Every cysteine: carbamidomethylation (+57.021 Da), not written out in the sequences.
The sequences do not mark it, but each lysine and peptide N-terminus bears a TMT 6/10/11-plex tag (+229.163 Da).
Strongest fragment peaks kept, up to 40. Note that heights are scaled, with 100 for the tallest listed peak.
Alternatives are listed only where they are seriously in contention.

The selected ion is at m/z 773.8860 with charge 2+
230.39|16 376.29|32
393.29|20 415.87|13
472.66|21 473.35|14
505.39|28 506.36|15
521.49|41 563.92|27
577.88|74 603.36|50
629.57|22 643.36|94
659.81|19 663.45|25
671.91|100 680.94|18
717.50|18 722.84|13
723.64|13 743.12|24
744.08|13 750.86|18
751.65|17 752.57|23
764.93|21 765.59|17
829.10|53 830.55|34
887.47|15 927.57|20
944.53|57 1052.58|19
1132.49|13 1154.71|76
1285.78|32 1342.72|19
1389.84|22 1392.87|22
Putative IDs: {"ERWENPLMGW": "99%"}
Modified residues: only the fixed ones
Elemental formula: C68[13C]4H104N17[15N]O18S
Calculated mass: 1545.7601 Da
Precursor mass error: -1.7 ppm
Intensity explained: 56%
Backbone bonds with an ion: 6 of 9
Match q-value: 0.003
From protein: NADH dehydrogenase [ubiquinone] iron-sulfur protein 4, mitochondrial (Ndufs4, Q9CXZ1)
Residues: 105-114
Precursor neutral mass: 1545.757 Da
Order not fixed by the main ion series: E1-E4
What each peak is: 393.29: y3, 506.36: y4, 603.36: y5, 717.50: y6, 830.55: b4, 944.53: b5, 521.49: b6 2+, 1154.71: b7, 577.88: b7 2+, 1285.78: b8, 643.36: b8 2+, 1342.72: b9, 671.91: b9 2+, 927.57: b5-NH3, 764.93: parent-H2O 2+

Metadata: Biological source: Mus musculus. Sample conditions: strain: Diversity Outbred; material: heart; mixed in run: 10 mice of ages 6, 12 and 18 months, both sexes. The proteins underwent trypsin digestion. For these measurements the instrument was Orbitrap Fusion and fragmentation was done by CID. Low-resolution MS/MS; allow 0.5 m/z on fragment masses.